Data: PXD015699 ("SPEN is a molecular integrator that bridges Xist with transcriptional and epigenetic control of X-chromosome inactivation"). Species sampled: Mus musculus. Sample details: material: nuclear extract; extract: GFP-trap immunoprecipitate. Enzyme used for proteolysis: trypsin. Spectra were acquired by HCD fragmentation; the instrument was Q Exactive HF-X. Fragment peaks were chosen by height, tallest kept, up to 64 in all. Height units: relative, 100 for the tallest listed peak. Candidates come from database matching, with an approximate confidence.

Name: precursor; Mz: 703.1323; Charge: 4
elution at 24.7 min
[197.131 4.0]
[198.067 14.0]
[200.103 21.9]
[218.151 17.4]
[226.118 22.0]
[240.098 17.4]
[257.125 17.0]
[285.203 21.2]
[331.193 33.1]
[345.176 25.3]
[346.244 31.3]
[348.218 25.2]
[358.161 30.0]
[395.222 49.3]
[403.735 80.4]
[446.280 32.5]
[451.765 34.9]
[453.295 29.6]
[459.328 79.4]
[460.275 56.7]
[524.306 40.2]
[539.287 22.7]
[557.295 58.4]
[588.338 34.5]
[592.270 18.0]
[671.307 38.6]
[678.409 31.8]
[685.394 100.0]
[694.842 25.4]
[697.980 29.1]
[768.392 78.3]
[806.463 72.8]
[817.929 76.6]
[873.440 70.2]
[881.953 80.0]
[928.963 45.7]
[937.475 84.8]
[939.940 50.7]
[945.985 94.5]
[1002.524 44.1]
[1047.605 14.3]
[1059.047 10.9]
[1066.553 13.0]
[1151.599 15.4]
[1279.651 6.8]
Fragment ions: 218.151 y(2) +AK, 1151.599 y(10), 1279.651 y(11) +Q, 768.392 y(13)(2+) +QQ, 817.929 y(14)(2+) +V, 881.953 y(15)(2+) +Q, 945.985 y(16)(2+) +Q, 1002.524 y(17)(2+) +I, 1066.553 y(18)(2+) +Q, 285.203 b(2) +KR, 453.295 b(4) +PA, 678.409 b(6) +PQ, 806.463 b(7) +Q, 403.735 b(7)(2+), 460.275 b(8)(2+) +I, 1047.605 b(9) +Q, 524.306 b(9)(2+), 588.338 b(10)(2+) +Q, 873.440 y(15)-NH3(2+), 937.475 y(16)-NH3(2+), 331.193 b(6)-NH3(2+), 395.222 b(7)-NH3(2+), 451.765 b(8)-NH3(2+), 200.103 int. QA, 226.118 int. PQ, 257.125 int. QQ
Rank 1: KRPAPQQIQQVQQQAVQNRNHNAK (confidence 90%)
Monoisotopic mass: 2808.4968 Da | Cleavages seen: 11 of 23 | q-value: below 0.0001 | Species: Mus musculus | Observed mass: 2808.500 Da